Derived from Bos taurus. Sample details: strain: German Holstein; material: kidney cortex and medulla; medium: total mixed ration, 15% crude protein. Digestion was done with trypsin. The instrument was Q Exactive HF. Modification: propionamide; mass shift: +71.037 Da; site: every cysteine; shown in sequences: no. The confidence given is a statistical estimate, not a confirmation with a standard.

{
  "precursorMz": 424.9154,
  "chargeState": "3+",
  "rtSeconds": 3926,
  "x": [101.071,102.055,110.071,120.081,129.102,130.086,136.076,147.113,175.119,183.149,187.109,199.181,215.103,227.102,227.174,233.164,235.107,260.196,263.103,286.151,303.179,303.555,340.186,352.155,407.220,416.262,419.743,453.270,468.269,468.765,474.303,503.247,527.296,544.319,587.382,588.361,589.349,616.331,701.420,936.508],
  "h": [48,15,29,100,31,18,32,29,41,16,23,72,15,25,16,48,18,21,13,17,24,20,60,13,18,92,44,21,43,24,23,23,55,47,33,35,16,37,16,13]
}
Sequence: LPEIYIQLQR
Est. probability: 99%
Mods: none
Chemical formula: C59H97N15O16
Calculated mass: 1271.7238 Da
Explained intensity: 41%
Species: Bos taurus
Explained peaks: 175.119 = y1, 303.179 = y2, 416.262 = y3, 544.319 = y4, 340.186 = b3, 453.270 = b4, 616.331 = b5, 286.151 = y2-NH3, 527.296 = y4-NH3, 183.149 = a2, 503.247 = internal PEIY, 101.071 = Imm-Q, 102.055 = Imm-E, 136.076 = Imm-Y